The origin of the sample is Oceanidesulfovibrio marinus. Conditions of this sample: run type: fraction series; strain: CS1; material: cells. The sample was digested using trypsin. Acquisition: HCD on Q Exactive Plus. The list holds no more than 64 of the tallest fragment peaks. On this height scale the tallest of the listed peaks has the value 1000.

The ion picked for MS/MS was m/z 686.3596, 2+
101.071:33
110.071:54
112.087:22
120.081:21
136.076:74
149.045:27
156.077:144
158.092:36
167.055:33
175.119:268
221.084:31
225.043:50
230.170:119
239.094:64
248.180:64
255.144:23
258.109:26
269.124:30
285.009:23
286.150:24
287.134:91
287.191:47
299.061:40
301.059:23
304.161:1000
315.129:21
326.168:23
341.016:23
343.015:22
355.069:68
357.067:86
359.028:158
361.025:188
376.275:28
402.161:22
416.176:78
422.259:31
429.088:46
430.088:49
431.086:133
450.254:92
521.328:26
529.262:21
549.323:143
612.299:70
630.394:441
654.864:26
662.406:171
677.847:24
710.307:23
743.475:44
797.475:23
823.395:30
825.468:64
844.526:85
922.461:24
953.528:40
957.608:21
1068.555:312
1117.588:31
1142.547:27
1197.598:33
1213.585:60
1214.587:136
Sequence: [TMT6plex]-GYVLYQDER
ID confidence: 99%
Mods: a TMT 6/10/11-plex tag on the N-terminus
Elemental formula: C59[13C]4H95N14[15N]O19
Theoretical neutral mass: 1370.7033 Da
Explained intensity: 52%
Bonds covered: 8 of 8
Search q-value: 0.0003
Protein match: Uncharacterized protein (DQK91_03085, A0A6P1ZJE1)
Residues: 35-43
Organism: Oceanidesulfovibrio marinus
Marked peaks:
175.119,y1
304.161,y2
710.307,y5
823.395,y6
922.461,y7
287.191,b1
450.254,b2
549.323,b3
662.406,b4
825.468,b5
953.528,b6
1068.555,b7
1197.598,b8
158.092,y1-NH3
286.150,y2-H2O
287.134,y2-NH3
402.161,y3-NH3
422.259,a2
521.328,a3
797.475,a5
677.847,parent-NH3++
101.071,Imm-Q
112.087,Imm-R-NH3
136.076,Imm-Y
230.170,cleaved tag